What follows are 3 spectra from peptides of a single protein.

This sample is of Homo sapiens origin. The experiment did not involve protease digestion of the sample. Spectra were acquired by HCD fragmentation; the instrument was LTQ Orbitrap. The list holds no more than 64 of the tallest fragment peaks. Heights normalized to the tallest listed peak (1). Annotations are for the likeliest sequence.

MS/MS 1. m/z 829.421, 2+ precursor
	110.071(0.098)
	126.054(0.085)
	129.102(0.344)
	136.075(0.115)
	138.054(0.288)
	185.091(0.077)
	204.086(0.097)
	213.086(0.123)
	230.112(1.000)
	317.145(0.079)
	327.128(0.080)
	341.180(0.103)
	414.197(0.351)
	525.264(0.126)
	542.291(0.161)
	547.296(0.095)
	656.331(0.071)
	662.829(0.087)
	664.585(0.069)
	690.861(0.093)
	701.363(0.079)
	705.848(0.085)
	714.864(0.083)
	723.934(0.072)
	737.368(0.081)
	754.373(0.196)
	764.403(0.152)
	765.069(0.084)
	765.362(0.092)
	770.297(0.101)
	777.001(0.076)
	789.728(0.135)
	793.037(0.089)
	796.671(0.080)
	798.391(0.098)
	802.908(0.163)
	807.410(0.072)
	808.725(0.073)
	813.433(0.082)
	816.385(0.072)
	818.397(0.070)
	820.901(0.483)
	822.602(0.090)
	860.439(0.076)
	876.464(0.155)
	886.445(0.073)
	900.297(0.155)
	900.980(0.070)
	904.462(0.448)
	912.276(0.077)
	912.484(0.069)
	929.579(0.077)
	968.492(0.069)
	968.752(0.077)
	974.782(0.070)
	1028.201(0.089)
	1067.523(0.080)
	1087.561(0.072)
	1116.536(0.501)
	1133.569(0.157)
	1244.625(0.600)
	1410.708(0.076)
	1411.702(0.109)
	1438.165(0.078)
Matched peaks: 230.112 y2; 1244.625 b10; 1116.536 b9; 820.901 p-NH3++; 904.462 b7; 414.197 y4; 754.373 y7; 542.291 y5; 876.464 a7; 525.264 y5-NH3; 213.086 y2-NH3; 136.075 imm Y; 1411.702 b12-NH3; 341.180 int PDK; 547.296 b4; 690.861 y12++; 662.829 b11-NH3++; 705.848 b12-H2O++; 714.864 b12++; 317.145 y3; 185.091 int PS; 1410.708 b12-H2O; 886.445 b7-H2O
Peptide matches:
* YNIRQQTPDKPSPN - near certain, 99%

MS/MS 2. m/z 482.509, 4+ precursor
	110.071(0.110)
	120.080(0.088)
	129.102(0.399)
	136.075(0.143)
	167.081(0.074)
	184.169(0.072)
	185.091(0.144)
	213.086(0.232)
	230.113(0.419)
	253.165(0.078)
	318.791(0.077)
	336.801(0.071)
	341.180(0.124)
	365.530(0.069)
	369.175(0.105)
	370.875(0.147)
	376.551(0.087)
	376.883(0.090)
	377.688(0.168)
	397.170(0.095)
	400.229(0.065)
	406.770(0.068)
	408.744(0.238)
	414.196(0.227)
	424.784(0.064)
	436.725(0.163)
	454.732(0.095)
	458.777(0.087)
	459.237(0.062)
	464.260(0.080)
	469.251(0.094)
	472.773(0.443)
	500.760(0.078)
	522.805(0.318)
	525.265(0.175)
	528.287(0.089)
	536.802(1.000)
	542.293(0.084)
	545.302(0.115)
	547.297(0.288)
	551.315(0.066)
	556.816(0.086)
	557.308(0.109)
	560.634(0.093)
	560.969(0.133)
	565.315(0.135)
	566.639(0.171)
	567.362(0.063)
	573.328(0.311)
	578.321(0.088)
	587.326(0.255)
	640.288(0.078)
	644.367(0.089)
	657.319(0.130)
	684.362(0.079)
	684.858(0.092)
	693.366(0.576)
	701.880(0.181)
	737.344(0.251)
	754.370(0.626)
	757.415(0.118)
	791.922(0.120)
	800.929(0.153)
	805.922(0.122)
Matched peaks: 536.802 b8++; 754.370 y7; 693.366 b11++; 472.773 b7++; 230.113 y2; 547.297 b4; 587.326 b9++; 737.344 y7-NH3; 408.744 b6++; 213.086 y2-NH3; 414.196 y4; 525.265 y5-NH3; 566.639 b14+++; 377.688 y7++; 185.091 int PS; 136.075 imm Y; 657.319 y6; 341.180 int PDK; 757.415 b12++; 369.175 y7-NH3++; 397.170 y4-NH3; 684.858 b11-NH3++; 528.287 b8-NH3++; 578.321 b9-H2O++; 542.293 y5; 464.260 b7-NH3++; 684.362 b11-H2O++; 640.288 y6-NH3; 253.165 b2-NH3; 167.081 int PS-H2O; 400.229 b6-NH3++
Peptide matches:
* LRYNIRQQTPDKPSPN - near certain, 99%

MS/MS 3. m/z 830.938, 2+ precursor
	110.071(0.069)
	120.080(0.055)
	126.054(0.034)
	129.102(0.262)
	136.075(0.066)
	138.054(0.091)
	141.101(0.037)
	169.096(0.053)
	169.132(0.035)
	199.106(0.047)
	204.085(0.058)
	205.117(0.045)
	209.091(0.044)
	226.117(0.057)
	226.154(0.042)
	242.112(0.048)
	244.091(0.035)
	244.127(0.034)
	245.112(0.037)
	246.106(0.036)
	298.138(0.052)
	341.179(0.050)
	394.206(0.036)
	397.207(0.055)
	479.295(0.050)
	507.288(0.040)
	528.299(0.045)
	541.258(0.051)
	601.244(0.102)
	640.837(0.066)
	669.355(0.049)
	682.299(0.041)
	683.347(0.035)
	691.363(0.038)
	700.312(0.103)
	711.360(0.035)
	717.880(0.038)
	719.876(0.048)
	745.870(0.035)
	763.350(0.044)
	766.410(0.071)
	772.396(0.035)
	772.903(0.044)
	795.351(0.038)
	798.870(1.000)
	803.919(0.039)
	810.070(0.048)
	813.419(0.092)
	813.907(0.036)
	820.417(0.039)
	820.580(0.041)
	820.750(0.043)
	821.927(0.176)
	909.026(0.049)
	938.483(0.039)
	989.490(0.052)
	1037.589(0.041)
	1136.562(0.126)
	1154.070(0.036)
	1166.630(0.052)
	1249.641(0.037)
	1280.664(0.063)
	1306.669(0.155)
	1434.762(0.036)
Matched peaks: 821.927 p-H2O++; 1306.669 y12; 1136.562 y10; 766.410 y14++; 640.837 b11-H2O++; 1280.664 b11-H2O; 120.080 imm F; 989.490 y9; 1166.630 b10-H2O; 719.876 b13-H2O++; 199.106 a2; 205.117 y2; 528.299 b9++; 209.091 b2-H2O; 772.903 b14++ 13C; 1037.589 b9-H2O; 507.288 b5-H2O; 691.363 b12-H2O++; 717.880 y13++; 1249.641 y11; 1434.762 y13; 394.206 b4-H2O; 246.106 int TGS; 772.396 b14++; 244.127 y3-H2O
Peptide matches:
* EPKGIFRINENTGSV - near certain, 99%

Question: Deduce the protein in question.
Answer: Cadherin-13 (CDH13, P55290).

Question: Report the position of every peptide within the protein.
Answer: EPKGIFRINENTGSV (183-197), LRYNIRQQTPDKPSPN (282-297), YNIRQQTPDKPSPN (284-297).

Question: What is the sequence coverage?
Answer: Coverage: 31 of 713 residues, 4%.